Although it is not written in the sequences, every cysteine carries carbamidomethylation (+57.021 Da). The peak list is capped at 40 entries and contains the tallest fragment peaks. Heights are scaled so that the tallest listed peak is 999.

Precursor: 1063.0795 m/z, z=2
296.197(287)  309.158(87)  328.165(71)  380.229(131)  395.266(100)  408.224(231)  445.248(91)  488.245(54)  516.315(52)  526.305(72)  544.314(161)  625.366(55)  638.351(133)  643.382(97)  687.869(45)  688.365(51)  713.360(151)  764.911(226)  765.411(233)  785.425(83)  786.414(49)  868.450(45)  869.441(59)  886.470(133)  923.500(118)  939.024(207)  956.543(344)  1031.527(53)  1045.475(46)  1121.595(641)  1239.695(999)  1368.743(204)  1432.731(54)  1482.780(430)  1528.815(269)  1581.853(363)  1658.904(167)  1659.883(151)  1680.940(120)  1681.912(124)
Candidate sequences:
#1 FTPVVVNEPSVPETVEILR [fairly high, 90%]
Elemental formula: C97H157N23O30; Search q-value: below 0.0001; Protein's organism: Myxococcus xanthus; Residues the ladder does not order: F1-T2, P3-V4, P9-V11, P12-R19
What each peak is:
  956.543 y8
  1239.695 y11
  1368.743 y12
  1482.780 y13
  1581.853 y14
  939.024 y17++
  445.248 b4
  544.314 b5
  643.382 b6
  886.470 b8
  328.165 b3-H2O
  526.305 b5-H2O
  625.366 b6-H2O
  868.450 b8-H2O
  869.441 b8-NH3
  296.197 internal PVV
  395.266 internal PVVV
  638.351 internal PVVVNE

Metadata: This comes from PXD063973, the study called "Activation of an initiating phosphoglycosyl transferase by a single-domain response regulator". The sample material stems from Myxococcus xanthus DK 1622. Sample details: strain: DK1622 background; material: cells. Protease used: trypsin. Setup: Orbitrap Exploris 480, HCD.